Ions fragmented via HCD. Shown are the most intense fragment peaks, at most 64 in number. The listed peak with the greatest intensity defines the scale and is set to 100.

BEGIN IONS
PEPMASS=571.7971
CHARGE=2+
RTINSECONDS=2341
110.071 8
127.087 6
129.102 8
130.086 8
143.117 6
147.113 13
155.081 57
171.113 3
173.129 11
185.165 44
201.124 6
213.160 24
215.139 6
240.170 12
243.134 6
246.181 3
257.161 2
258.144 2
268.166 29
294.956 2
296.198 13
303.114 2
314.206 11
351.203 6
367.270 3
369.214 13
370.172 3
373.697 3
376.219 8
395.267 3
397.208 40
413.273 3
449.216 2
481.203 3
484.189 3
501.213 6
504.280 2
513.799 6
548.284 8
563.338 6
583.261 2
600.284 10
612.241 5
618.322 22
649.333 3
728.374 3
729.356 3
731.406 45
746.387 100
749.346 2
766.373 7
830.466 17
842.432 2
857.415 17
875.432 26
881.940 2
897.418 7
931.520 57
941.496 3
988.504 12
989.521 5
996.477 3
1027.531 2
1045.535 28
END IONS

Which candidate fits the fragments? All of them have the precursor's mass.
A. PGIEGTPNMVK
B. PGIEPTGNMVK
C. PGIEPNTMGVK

B.

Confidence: 0.99
Marked peaks: 147.113 y1 | 246.181 y2 | 548.284 y5 | 649.333 y6 | 746.387 y7 | 373.697 y7²⁺ | 875.432 y8 | 988.504 y9 | 1045.535 y10 | 155.081 b2 | 268.166 b3 | 397.208 b4 | 766.373 b8 | 897.418 b9 | 996.477 b10 | 129.102 y1-H2O | 130.086 y1-NH3 | 728.374 y7-H2O | 729.356 y7-NH3 | 857.415 y8-H2O | 1027.531 y10-H2O | 749.346 b8-NH3 | 127.087 a2 | 240.170 a3 | 369.214 a4 | 143.117 GI-CO internal | 171.113 GI internal | 215.139 IE-CO internal | 243.134 IE internal | 303.114 GNM internal | 370.172 PTGN internal | 501.213 PTGNM internal | 600.284 PTGNMV internal